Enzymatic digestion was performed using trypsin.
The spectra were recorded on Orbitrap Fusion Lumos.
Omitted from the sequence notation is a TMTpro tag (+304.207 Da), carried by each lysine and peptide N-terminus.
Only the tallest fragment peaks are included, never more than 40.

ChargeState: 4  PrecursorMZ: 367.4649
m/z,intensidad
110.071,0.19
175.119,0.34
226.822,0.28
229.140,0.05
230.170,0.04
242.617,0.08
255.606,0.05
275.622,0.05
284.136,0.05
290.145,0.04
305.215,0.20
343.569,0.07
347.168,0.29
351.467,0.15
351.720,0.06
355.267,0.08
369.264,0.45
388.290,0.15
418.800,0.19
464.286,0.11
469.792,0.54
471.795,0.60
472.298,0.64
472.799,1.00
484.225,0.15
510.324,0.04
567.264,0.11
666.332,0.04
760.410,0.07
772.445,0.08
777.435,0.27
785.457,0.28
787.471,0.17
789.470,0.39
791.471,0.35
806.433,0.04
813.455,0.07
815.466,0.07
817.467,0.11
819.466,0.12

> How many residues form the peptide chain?
Length: 7 residues.

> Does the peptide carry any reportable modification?
Yes. What should be reported: oxidation on M3.

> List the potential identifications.
KVM[Oxidation]HGDR [very high]

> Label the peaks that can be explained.
175.12 -> y1, 290.15 -> y2, 347.17 -> y3, 484.23 -> y4, 242.62 -> y4++, 369.26 -> b1++, 418.80 -> b2++, 567.26 -> y5-CH4SO, 666.33 -> y6-CH4SO, 351.47 -> precursor-CH4SO++++, 110.07 -> immonium H, 305.22 -> intact tag, 351.72 -> precursor-CH4SO++++ iso1

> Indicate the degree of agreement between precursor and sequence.
Calc. m/z 367.4653, error -1.1 ppm.

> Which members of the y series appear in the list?
y1, y2, y3 and y4.

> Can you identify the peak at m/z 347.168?
Identity of m/z 347.168: y3 - the last 3 residues (GDR), charge 1+.

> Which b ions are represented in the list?
b1 and b2.